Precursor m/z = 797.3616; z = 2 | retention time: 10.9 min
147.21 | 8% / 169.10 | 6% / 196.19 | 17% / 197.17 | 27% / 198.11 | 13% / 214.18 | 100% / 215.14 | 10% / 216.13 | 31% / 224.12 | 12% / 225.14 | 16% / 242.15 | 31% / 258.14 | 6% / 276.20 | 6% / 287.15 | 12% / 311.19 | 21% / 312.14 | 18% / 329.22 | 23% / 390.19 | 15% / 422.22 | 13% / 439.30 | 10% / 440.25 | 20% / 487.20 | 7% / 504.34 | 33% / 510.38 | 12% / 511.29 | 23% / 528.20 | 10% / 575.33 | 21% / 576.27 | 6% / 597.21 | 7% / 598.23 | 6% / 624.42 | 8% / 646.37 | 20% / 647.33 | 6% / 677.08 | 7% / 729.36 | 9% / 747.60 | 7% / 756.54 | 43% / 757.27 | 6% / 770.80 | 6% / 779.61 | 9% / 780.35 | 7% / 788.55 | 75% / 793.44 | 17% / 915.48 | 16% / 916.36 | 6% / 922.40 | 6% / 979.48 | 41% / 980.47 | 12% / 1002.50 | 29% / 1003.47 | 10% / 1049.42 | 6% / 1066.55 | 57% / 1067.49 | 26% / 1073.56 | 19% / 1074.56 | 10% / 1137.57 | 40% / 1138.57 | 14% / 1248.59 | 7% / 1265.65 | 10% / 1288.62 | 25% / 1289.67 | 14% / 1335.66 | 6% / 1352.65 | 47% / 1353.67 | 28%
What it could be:
#1 QISQASGEM[+15.9949]AANNEK | very high
Elemental formula: C62H104N20O27S
Calculated monoisotopic mass: 1592.7100 Da
Mass error: -0.9 ppm
Explained intensity: 74%
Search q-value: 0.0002
Order not fixed by the main ion series: Q1-I2
Peak annotations: a2 214.18, parent-H2O++ 788.55, y10 1066.55, y13 1352.65, y9 979.48, y11 1137.57, y4 504.34, b2 242.15, b10-NH3 1002.50, y13 M+1 1353.67, y10 M+1 1067.49, b3 329.22, b5-NH3 511.29, b3-H2O 311.19, y5 575.33, b4-NH3 440.25, y6 646.37, b11-NH3 1073.56, y7 793.44, b2-NH3 225.14, y3 390.19, y11 M+1 1138.57, y9 M+1 980.47, b5-H2O 510.38, b2-H2O 224.12, b4-H2O 439.30, b10-NH3 M+1 1003.47, y12 1265.65, b5 528.20, b11-NH3 M+1 1074.56, y12-H2O++ 624.42, y1 147.21, y13++ 677.08, y4-NH3 487.20, y12-NH3 1248.59, y2 276.20, y2-H2O 258.14, y6 M+1 647.33, y13-NH3 1335.66, y10-NH3 1049.42, y5 M+1 576.27, y8 922.40

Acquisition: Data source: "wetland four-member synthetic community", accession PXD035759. Conditions of this sample: organism: Ruminiclostridium cellulolyticum + Desulfovibrio vulgaris + Methanospirillum hungatei + Methanosaeta concilii; strain: H10 + Hildenborough + JF-1 + GP6; material: cells (quad-culture cell pellet); medium: modified VM medium with 10 g/L cellulose. The peptides come from proteins digested with trypsin. Tandem mass spectra were obtained on LTQ Orbitrap Elite by means of HCD fragmentation. The fragment scans are low resolution (about ±0.5 m/z).